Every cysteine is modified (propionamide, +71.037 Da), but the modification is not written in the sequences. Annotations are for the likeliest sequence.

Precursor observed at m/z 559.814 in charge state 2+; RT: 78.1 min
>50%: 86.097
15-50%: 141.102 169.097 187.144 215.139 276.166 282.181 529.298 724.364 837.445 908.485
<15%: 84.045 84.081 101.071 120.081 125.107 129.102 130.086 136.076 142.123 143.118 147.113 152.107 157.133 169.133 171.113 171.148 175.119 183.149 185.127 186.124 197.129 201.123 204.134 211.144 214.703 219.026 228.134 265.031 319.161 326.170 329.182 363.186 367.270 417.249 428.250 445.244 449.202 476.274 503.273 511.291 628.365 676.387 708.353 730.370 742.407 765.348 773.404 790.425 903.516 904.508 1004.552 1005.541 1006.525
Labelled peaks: y1 at 175.119, y2 at 276.166, y6 at 724.364, y7 at 837.445, y8 at 908.485, y9 at 1005.541, y9++ at 503.273, b2 at 211.144, b3 at 282.181, a2 at 183.149, internal PA-CO at 141.102, internal GI-CO at 143.118, internal AL-CO at 157.133, internal PA at 169.097, internal GI at 171.113, internal AL at 185.127, internal PALY at 445.244, internal YGID at 449.202, Imm-L/I at 86.097, Imm-Y at 136.076
Peptide call: IPALYGIDTR (near certain)
PTMs: none; Molecular formula: C51H83N13O15; Calculated mass: 1117.6132 Da; Share of listed intensity explained: 58%; Bond coverage: 6 of 9; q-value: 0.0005; Protein match: Carbamoyl-phosphate synthase small subunit N-terminal domain-containing protein (PANT1444_LOCUS1871, A0A7S0H7A4); Location: 190-199; Order taken from the database: Y5-D8

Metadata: Conditions of this sample: method: Q Exactive HF. Proteins were digested with trypsin. Fragmented by HCD.